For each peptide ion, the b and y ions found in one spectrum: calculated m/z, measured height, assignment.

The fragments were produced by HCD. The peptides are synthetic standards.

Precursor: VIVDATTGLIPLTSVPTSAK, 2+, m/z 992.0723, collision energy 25
1671.916 | 3 y17; 1556.889 | 2 y16; 1485.852 | 9 y15; 1384.805 | 11 y14; 1283.757 | 20 y13
1226.735 | 7 y12; 1113.651 | 25 y11; 1000.567 | 100 y10; 983.577 | 17 b10; 903.515 | 1 y9
870.493 | 21 b9; 790.430 | 4 y8; 757.409 | 9 b8; 700.388 | 2 b7; 689.383 | 4 y7
602.351 | 3 y6; 599.340 | 3 b6; 557.329 | 1 y11++; 503.282 | 32 y5; 498.292 | 5 b5
427.255 | 3 b4; 312.228 | 2 b3; 213.160 | 8 b2

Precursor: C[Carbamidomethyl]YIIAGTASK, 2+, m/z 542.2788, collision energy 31
923.520 | 13 y9; 760.456 | 99 y8; 647.372 | 100 y7; 550.269 | 4 b4; 534.288 | 65 y6
463.251 | 28 y5; 437.185 | 41 b3; 406.230 | 6 y4; 324.101 | 81 b2; 305.182 | 9 y3
234.145 | 12 y2; 147.113 | 4 y1

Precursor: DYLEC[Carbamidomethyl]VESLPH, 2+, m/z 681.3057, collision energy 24
1109.482 | 1 b9; 1083.514 | 25 y9; 996.398 | 3 b8; 970.430 | 67 y8; 909.366 | 4 b7
841.387 | 69 y7; 780.323 | 8 b6; 681.357 | 51 y6; 623.792 | 3 y10++; 582.288 | 45 y5
542.261 | 44 y9++; 521.224 | 23 b4; 485.719 | 8 y8++; 453.246 | 28 y4; 421.197 | 12 y7++
392.182 | 48 b3; 366.214 | 16 y3; 279.098 | 100 b2; 253.130 | 72 y2; 156.077 | 12 y1